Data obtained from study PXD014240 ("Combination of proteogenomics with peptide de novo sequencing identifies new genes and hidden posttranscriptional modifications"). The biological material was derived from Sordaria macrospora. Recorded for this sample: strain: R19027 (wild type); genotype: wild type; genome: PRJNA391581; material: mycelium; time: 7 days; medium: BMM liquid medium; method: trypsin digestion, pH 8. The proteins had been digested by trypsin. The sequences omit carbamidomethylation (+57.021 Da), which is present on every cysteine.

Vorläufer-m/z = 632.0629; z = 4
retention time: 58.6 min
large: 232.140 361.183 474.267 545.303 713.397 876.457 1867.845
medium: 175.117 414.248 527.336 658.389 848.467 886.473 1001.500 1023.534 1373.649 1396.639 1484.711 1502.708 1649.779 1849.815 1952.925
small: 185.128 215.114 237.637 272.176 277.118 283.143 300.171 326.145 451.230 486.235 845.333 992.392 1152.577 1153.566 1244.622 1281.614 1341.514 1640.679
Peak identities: 175.117 [y1]; 232.140 [y2]; 361.183 [y3]; 474.267 [y4]; 237.637 [y4++]; 545.303 [y5]; 658.389 [y6]; 886.473 [y9]; 1001.500 [y10]; 1244.622 [y12]; 1502.708 [y14]; 1649.779 [y15]; 414.248 [b3]; 527.336 [b4]; 713.397 [b6]; 876.457 [b7]; 1023.534 [b8]; 1152.577 [b9]; 1281.614 [b10]; 1396.639 [b11]; 1867.845 [b16]; 215.114 [y2-NH3]; 1484.711 [y14-H2O]; 848.467 [a7]; 185.128 [int. LA]; 272.176 [int. WL-CO]; 277.118 [int. FE]; 300.171 [int. WL]; 486.235 [int. WLGE]
Best hit: KVWLGEYFEEDKDGGNLALEGR - 99%
Modifications: none; Mass error: -0.4 ppm; Intensity explained: 90%; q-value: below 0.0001; Source protein: Phosphoketolase (SMACR_06396, A0A8S8ZI62); Species: Sordaria macrospora; Neutral mass: 2524.222 Da